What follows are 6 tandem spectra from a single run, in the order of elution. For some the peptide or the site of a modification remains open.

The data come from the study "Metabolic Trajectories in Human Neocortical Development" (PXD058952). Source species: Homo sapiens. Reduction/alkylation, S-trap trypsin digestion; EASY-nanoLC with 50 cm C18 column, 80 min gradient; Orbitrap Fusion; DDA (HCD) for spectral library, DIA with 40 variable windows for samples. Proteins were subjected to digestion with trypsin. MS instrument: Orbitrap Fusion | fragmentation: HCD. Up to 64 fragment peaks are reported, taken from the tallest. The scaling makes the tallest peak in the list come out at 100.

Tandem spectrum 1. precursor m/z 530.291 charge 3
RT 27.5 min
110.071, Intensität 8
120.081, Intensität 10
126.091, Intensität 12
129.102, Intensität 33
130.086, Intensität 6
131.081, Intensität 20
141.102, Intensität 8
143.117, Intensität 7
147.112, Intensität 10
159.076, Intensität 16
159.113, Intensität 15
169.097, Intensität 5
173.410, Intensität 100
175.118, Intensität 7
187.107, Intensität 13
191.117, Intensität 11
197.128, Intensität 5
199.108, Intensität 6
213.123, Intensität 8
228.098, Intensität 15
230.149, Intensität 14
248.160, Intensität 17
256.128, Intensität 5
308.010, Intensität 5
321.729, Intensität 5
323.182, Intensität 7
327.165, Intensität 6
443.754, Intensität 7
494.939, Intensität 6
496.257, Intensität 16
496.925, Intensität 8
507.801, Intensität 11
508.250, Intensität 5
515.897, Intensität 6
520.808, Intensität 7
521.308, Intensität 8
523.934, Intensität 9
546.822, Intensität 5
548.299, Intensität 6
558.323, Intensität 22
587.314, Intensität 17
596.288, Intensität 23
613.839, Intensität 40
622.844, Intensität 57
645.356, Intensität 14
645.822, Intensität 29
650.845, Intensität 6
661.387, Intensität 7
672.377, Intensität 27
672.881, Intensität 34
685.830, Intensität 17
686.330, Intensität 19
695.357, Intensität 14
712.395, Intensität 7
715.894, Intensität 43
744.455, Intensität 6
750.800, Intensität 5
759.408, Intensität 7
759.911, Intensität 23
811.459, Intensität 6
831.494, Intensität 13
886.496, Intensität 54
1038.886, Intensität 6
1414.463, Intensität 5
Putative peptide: ASSVETKPGASK[Formyl]VATK 65% / ASSVETKPGAS[Formyl]KVATK 15%
Positional isomers that this scan does not fully resolve.
Fragment annotation, assuming the first: {"147.112": "y1", "248.160": "y2", "661.387": "y6", "886.496": "y9", "443.754": "y9++", "507.801": "y10++", "558.323": "y11++", "622.844": "y12++", "672.377": "y13++", "715.894": "y14++", "759.408": "y15++", "159.076": "b2", "508.250": "b11++", "129.102": "y1-H2O", "130.086": "y1-NH3", "230.149": "y2-H2O", "613.839": "y12-H2O++", "228.098": "b3-H2O", "327.165": "b4-H2O", "686.330": "b7-NH3", "131.081": "a2", "159.113": "SV-CO internal", "169.097": "SV-H2O internal", "187.107": "SV internal", "672.881": "y13++ isotope"}

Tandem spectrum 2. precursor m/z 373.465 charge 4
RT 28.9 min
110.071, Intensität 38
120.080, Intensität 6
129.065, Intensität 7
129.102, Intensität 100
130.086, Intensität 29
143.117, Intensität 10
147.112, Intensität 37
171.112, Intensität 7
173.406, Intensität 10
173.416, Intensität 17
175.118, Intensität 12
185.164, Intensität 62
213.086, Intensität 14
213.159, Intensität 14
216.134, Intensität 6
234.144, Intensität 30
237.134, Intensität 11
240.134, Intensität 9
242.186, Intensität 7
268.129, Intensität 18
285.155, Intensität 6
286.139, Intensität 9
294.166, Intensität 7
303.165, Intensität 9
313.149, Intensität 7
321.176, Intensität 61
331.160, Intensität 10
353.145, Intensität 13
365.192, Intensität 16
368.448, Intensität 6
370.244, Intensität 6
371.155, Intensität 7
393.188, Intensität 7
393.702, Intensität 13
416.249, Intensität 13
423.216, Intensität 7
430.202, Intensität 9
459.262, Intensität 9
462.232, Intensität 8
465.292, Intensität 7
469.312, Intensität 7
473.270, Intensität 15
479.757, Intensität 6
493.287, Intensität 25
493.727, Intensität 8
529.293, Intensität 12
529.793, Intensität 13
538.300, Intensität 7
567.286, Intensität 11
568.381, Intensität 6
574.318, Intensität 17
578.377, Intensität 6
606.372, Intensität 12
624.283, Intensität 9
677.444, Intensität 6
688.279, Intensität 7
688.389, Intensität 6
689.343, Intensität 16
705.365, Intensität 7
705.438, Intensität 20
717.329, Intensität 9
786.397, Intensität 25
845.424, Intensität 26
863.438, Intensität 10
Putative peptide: VLKQVHPDTGIS[Dehydrated]SK 75% / VLKQVHPDT[Dehydrated]GISSK 5%
Positional isomers that this scan does not fully resolve.
Fragment annotation, assuming the first: {"147.112": "y1", "234.144": "y2", "303.165": "y3", "416.249": "y4", "473.270": "y5", "574.318": "y6", "689.343": "y7", "786.397": "y8", "393.702": "y8++", "462.232": "y9++", "213.159": "b2", "469.312": "b4", "568.381": "b5", "705.438": "b6", "459.262": "b8++", "538.300": "b10++", "129.102": "y1-H2O", "130.086": "y1-NH3", "216.134": "y2-H2O", "285.155": "y3-H2O", "286.139": "y3-NH3", "567.286": "y11-NH3++", "529.293": "b10-H2O++", "185.164": "a2", "677.444": "a6", "143.117": "GI-CO internal", "171.112": "GI internal", "213.086": "PD internal", "237.134": "VH internal", "240.134": "GIS[Dehydrated] internal", "242.186": "LK internal", "365.192": "QVH internal", "370.244": "LKQ internal", "371.155": "PDTG internal", "493.287": "KQVH internal", "110.071": "imm(H)", "529.793": "b10-H2O++ isotope"}

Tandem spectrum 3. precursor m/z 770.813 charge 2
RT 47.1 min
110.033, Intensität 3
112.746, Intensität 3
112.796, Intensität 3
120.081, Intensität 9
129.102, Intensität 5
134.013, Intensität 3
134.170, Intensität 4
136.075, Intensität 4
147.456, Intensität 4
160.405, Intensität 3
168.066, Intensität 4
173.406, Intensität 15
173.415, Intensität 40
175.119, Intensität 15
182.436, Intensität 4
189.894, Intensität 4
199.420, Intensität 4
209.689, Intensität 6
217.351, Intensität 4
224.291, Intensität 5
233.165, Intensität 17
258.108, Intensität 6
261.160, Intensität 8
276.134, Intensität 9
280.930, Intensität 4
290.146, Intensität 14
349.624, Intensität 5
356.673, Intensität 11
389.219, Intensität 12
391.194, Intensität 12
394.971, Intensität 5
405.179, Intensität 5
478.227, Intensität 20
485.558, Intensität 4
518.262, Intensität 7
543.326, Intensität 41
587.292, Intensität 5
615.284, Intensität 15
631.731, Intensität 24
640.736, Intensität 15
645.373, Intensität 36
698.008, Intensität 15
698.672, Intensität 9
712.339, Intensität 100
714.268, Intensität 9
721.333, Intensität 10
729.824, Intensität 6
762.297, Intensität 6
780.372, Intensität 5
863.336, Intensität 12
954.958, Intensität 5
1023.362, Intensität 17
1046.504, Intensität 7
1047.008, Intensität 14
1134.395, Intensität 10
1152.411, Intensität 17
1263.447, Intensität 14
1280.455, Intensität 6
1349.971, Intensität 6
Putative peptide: LFQEC[Carbamidomethyl]C[Trioxidation]PHSTDR 90%
Molecular formula: C61H93N19O24S2
Fragment annotation: {"175.119": "y1", "290.146": "y2", "391.194": "y3", "478.227": "y4", "615.284": "y5", "712.339": "y6", "356.673": "y6++", "863.336": "y7", "1023.362": "y8", "1152.411": "y9", "1280.455": "y10", "640.736": "y10++", "714.268": "y11++", "261.160": "b2", "389.219": "b3", "518.262": "b4", "1134.395": "y9-H2O", "1263.447": "y10-NH3", "631.731": "y10-H2O++", "233.165": "a2", "762.297": "parent-NH3++", "258.108": "QE internal", "276.134": "FQ internal", "405.179": "FQE internal", "120.081": "imm(F)"}

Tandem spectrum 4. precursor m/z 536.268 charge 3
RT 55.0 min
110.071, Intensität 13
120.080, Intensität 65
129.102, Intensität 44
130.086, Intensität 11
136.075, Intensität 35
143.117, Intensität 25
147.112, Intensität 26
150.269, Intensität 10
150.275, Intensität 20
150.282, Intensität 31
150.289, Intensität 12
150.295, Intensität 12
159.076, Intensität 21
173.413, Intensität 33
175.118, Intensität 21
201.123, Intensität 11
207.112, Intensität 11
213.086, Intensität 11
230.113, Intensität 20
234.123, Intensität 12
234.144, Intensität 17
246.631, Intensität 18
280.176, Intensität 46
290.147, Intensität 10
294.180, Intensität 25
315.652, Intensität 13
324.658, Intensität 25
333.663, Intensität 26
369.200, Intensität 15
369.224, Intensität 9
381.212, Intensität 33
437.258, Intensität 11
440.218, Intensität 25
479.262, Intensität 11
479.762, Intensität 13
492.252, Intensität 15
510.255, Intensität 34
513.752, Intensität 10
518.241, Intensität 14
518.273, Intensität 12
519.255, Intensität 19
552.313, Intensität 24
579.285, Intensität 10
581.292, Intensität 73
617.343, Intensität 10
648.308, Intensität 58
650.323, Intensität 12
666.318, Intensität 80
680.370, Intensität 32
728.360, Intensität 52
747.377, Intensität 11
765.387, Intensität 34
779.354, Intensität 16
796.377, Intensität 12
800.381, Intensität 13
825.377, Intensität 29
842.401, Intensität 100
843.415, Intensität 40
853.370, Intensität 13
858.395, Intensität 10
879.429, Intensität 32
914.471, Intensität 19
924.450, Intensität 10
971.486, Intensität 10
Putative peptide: K[Methyl]HPDSSVNFAEFSK 90%
Molecular formula: C72H107N19O23
Fragment annotation: {"147.112": "y1", "234.144": "y2", "381.212": "y3", "510.255": "y4", "581.292": "y5", "728.360": "y6", "842.401": "y7", "280.176": "b2", "492.252": "b4", "246.631": "b4++", "579.285": "b5", "290.147": "b5++", "666.318": "b6", "333.663": "b6++", "765.387": "b7", "879.429": "b8", "440.218": "b8++", "513.752": "b9++", "129.102": "y1-H2O", "130.086": "y1-NH3", "825.377": "y7-NH3", "924.450": "y8-NH3", "648.308": "b6-H2O", "324.658": "b6-H2O++", "747.377": "b7-H2O", "213.086": "PD internal", "110.071": "imm(H)", "120.080": "imm(F)"}

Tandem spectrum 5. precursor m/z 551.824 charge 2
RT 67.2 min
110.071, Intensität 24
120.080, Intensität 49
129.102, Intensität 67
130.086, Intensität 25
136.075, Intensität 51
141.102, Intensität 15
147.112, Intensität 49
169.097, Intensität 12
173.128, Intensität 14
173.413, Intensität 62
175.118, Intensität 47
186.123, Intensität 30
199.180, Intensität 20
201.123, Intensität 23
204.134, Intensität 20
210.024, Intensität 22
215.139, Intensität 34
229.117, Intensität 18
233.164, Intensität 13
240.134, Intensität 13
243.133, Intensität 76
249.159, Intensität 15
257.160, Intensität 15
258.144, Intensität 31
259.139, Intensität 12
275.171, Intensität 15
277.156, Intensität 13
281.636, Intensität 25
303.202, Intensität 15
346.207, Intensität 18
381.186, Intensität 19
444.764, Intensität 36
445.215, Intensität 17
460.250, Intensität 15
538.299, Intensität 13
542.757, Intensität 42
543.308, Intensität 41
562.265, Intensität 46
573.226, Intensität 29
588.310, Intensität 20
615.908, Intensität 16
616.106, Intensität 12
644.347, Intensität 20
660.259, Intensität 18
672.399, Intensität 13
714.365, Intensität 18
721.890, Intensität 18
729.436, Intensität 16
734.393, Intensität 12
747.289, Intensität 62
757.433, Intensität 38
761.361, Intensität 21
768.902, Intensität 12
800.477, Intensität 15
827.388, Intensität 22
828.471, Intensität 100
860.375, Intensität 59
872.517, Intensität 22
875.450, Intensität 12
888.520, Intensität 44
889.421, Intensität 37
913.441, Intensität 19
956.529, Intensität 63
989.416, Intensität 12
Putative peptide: YIRPNIAQK 99%
Molecular formula: C50H83N15O13
Fragment annotation: {"147.112": "y1", "275.171": "y2", "346.207": "y3", "277.156": "b2", "644.347": "b5", "757.433": "b6", "828.471": "b7", "956.529": "b8", "129.102": "y1-H2O", "130.086": "y1-NH3", "257.160": "y2-H2O", "258.144": "y2-NH3", "249.159": "a2", "729.436": "a6", "800.477": "a7", "543.308": "parent-NH3++", "136.075": "imm(Y)"}

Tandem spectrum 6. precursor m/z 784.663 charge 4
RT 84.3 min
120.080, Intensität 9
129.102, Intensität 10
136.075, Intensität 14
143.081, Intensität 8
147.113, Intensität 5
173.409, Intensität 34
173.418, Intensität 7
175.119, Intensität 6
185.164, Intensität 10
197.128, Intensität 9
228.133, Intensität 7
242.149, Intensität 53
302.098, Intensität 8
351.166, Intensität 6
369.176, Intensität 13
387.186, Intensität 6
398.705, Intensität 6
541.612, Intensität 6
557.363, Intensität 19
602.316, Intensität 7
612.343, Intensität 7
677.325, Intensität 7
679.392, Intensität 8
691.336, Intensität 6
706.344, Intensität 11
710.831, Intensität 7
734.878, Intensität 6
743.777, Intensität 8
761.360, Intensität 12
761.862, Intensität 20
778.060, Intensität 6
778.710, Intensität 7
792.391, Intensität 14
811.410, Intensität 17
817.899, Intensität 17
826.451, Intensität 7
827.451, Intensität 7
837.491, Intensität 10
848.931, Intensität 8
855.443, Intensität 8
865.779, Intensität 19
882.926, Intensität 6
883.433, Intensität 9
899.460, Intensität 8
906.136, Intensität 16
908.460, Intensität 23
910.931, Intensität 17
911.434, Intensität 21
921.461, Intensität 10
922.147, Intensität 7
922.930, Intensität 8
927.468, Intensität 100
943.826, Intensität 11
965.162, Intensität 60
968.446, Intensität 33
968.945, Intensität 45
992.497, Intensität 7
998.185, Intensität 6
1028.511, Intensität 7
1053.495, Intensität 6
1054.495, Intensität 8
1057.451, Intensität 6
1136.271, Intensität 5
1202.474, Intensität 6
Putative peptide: AAVLGEN[Deamidated]GRVLAGQTLDINM[Oxidation]AGEPKPDRPK isolated at M+1 75% / AAVLGENGRVLAGQ[Deamidated]TLDINM[Oxidation]AGEPKPDRPK isolated at M+1 15%
Fragment annotation, assuming the first: {"147.113": "y1", "612.343": "y5", "837.491": "y7", "734.878": "y13++", "792.391": "y14++", "848.931": "y15++", "899.460": "y16++", "908.460": "y25+++", "927.468": "y26+++", "965.162": "y27+++", "998.185": "y28+++", "143.081": "b2", "242.149": "b3", "129.102": "y1-H2O", "302.098": "GEN[Deamidated] internal"}